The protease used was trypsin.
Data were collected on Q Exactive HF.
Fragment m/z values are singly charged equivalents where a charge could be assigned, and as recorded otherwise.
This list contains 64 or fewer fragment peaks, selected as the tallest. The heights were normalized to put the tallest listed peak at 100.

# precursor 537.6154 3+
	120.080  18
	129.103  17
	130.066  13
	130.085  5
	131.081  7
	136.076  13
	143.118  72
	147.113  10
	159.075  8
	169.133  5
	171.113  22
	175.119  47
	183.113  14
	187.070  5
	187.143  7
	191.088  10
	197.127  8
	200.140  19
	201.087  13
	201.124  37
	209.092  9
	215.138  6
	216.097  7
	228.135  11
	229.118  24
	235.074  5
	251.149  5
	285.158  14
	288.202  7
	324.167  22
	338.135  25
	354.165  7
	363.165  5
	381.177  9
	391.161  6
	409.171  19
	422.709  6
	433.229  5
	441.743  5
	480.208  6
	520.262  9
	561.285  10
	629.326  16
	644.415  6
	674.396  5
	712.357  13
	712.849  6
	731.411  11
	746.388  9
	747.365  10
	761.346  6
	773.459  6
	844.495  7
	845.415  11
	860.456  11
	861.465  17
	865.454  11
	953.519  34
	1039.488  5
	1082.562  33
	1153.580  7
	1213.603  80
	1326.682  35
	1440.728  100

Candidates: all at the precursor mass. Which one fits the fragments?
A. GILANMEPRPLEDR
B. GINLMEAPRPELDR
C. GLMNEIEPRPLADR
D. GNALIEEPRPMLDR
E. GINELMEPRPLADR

Answer: B
Matched b and y ion counts: 5 for A, 10 for B, 4 for C, 1 for D and 6 for E.

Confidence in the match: 99%
Labelled peaks: {"y12": 1440.73, "y10": 1213.60, "a2": 143.12, "y1": 175.12, "internal LD-CO": 201.12, "y11": 1326.68, "y8": 953.52, "y9": 1082.56, "internal LD": 229.12, "b2": 171.11, "internal IN-CO": 200.14, "y5": 629.33, "b3": 285.16, "y12-NH3^2": 712.36, "internal EA": 201.09, "y7-NH3": 865.45, "internal IN": 228.14, "y7^2": 441.74, "y7-NH3^2": 433.23}